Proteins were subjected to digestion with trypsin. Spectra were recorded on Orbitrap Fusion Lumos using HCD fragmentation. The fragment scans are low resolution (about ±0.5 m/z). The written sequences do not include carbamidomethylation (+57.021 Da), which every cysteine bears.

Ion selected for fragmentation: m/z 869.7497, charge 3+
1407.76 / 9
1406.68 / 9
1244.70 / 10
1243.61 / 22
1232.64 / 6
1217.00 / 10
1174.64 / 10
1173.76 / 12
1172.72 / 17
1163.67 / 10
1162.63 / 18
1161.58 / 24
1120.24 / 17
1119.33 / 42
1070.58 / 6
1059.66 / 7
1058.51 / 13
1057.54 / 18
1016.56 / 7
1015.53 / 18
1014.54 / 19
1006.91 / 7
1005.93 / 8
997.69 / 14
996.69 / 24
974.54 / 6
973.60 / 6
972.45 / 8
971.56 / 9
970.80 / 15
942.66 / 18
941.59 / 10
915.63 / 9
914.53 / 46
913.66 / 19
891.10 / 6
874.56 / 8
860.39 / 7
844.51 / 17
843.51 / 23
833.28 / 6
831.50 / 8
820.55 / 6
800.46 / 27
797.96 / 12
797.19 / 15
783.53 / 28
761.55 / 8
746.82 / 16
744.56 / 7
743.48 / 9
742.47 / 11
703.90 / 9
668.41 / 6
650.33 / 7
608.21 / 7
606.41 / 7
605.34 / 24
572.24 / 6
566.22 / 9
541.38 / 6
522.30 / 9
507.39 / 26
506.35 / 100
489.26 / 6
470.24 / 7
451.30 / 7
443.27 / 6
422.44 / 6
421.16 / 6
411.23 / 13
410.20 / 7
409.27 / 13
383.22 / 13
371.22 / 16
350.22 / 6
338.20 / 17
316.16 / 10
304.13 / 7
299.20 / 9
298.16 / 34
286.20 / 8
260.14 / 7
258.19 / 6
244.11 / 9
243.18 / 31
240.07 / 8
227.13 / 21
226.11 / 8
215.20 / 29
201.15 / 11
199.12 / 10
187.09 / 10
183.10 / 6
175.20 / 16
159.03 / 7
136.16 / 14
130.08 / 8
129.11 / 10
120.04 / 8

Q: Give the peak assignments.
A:
* 175.20 = y1 +R
* 409.27 = y3 +SF
* 506.35 = y4 +P
* 605.34 = y5 +V
* 742.47 = y6 +H
* 843.51 = y7 +T
* 422.44 = y7 2+
* 942.66 = y8 +V
* 1057.54 = y9 +D
* 1172.72 = y10 +D
* 1243.61 = y11 +A
* 1406.68 = y12 +Y
* 703.90 = y12 2+
* 761.55 = y13 2+ +D
* 797.19 = y14 2+ +A
* 970.80 = y17 2+ +LSF
* 1005.93 = y18 2+ +A
* 1070.58 = y19 2+ +E
* 1119.33 = y20 2+ +P
* 243.18 = b2 +IE
* 371.22 = b3 +Q
* 668.41 = b6 +PEA
* 1217.00 = b22 2+
* 304.13 = y2-H2O
* 489.26 = y4-NH3
* 451.30 = b4-NH3
* 650.33 = b6-H2O
* 215.20 = a2
* 120.04 = immonium F
* 136.16 = immonium Y
* 507.39 = y4 M+1
* 606.41 = y5 M+1
* 1058.51 = y9 M+1
* 1173.76 = y10 M+1
* 1244.70 = y11 M+1
* 1407.76 = y12 M+1

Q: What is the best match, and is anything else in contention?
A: IEQPEALSFADYADDVTHVPSFR
Conf.: near certain, 99%

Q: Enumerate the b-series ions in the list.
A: b2, b3, b6 and b22.